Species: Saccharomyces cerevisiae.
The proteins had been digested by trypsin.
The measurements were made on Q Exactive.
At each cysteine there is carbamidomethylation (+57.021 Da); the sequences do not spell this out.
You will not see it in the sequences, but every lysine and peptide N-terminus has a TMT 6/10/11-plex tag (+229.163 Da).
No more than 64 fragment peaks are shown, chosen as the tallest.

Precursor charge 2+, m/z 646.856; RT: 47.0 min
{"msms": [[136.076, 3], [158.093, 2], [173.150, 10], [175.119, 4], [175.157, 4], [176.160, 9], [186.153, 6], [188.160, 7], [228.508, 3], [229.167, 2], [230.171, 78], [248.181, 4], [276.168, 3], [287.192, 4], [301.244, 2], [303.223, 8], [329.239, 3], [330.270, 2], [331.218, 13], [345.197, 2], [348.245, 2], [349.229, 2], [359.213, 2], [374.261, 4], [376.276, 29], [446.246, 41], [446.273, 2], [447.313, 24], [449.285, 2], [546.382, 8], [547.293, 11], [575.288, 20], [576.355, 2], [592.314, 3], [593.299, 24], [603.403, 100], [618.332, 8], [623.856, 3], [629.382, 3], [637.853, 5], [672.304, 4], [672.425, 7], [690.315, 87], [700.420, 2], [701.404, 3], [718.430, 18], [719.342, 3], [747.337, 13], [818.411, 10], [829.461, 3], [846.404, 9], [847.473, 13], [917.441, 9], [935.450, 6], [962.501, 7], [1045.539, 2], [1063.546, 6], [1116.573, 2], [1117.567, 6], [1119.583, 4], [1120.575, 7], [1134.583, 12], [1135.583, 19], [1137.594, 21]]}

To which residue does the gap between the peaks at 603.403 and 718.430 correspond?
The match is asparagine (N) with deamidation: gap 115.027, residue mass 115.027.

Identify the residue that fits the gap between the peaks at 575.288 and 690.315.
The match is asparagine (N) with deamidation: gap 115.027, residue mass 115.027.

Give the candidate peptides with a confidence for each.
TDEN(+0.98)GVAK (99%)

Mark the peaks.
y4 603.403; b4 690.315; tag ion 230.171; b2 446.246; y1 376.276; y2 447.313; b3 575.288; y5 718.430; b5 747.337; b1 331.218; y6 847.473; a3 547.293; a6 818.411; b6 846.404; b7 917.441; y3 546.382; a1 303.223; y7 962.501; p-H2O²⁺ 637.853; b4-H2O 672.304; y5-NH3 701.404; a5 719.342; y6-H2O 829.461

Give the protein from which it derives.
Superoxide dismutase [Cu-Zn] (SOD1, P00445), residues 90 to 97.